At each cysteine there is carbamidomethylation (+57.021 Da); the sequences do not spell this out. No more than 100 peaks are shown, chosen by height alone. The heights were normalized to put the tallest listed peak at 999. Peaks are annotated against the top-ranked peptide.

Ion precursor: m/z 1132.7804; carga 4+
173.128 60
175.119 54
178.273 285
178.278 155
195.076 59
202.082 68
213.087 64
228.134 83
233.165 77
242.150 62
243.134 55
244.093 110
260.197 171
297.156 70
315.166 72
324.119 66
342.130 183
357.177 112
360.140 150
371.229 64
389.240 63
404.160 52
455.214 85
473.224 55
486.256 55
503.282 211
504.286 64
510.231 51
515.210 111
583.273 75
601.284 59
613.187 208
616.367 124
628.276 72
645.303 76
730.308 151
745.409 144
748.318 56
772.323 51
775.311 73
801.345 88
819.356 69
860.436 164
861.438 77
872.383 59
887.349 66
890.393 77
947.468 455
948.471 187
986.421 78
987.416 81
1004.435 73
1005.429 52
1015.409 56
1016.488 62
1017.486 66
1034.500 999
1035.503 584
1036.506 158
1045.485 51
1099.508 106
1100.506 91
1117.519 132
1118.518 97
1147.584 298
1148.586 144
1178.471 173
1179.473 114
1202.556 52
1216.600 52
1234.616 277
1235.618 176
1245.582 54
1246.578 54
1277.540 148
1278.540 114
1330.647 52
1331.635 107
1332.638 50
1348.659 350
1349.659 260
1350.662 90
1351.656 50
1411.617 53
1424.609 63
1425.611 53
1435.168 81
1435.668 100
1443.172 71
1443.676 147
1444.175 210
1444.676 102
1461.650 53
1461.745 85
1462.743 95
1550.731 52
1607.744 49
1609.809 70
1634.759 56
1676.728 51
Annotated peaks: 260.20 y2, 389.24 y3, 503.28 y4, 616.37 y5, 745.41 y6, 860.44 y7, 947.47 y8, 1034.50 y9, 1147.58 y10, 1234.62 y11, 1348.66 y12, 1461.75 y13, 1443.17 y24++, 360.14 b3, 473.22 b4, 601.28 b5, 748.32 b6, 819.36 b7, 890.39 b8, 1004.44 b9, 1117.52 b10, 1245.58 b11, 371.23 y3-H2O, 486.26 y4-NH3, 1016.49 y9-H2O, 1216.60 y11-H2O, 1330.65 y12-H2O, 1331.64 y12-NH3, 213.09 b2-H2O, 342.13 b3-H2O, 455.21 b4-H2O, 583.27 b5-H2O, 730.31 b6-H2O, 801.35 b7-H2O, 872.38 b8-H2O, 986.42 b9-H2O, 987.42 b9-NH3, 1099.51 b10-H2O, 202.08 int. NS, 228.13 int. NL, 242.15 int. LQ, 243.13 int. EL, 244.09 int. QD, 297.16 int. LNS-H2O, 315.17 int. LNS, 357.18 int. QEV, 404.16 int. M[Oxidation]AAN, 504.29 y4 isotope, 861.44 y7 isotope, 948.47 y8 isotope, 1017.49 y9-H2O isotope, 1035.50 y9 isotope, 1036.51 y9 2nd isotope, 1100.51 b10-H2O isotope, 1118.52 b10 isotope, 1148.59 y10 isotope, 1235.62 y11 isotope, 1246.58 b11 isotope, 1332.64 y12-NH3 isotope, 1349.66 y12 isotope, 1350.66 y12 2nd isotope, 1351.66 y12 3rd isotope, 1443.68 y24++ isotope, 1444.18 y24++ 2nd isotope, 1444.68 y24++ 3rd isotope, 1462.74 y13 isotope
Rank 1: ETELQM[Oxidation]AANLQANNVYQDNERDQEVFLNSLSSDEINELK
Match confidence: very high
Mods: oxidation on M6; Formula: C189H299N53O74S; Calculated monoisotopic mass: 4527.0984 Da; Share of listed intensity explained: 75%; Bond coverage: 22 of 38; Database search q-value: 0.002; Source protein: DNA replication licensing factor MCM6 (MCM6, P53091); Residues the ladder does not order: E1-E3, A12-V15, Y16-F26, L38-K39

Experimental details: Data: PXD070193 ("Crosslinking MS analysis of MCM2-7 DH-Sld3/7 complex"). Taxon: Saccharomyces cerevisiae. Crosslinking mass spectrometry was used to check the 3D organisation of the phosphorylated MCM2-7 double hexamer bound to Sld3-Sld7, especially the flexible Sld3/7 regions, in support of cryo-EM models. A single BS3-crosslinked preparation was digested and fractionated by size exclusion chromatography, and each fraction was analysed by LC-MS/MS, with some fractions injected twice. Sample details: run type: fraction series; material: purified MCM2-7 double hexamer-Sld3/Sld7 protein complex; treatment: BS3 crosslinking; dose: 5 mM BS3; extract: tryptic peptides, size exclusion enriched crosslinked peptides; fraction: SEC fraction 5. Proteins were subjected to digestion with trypsin. Instrument | Orbitrap Fusion Lumos.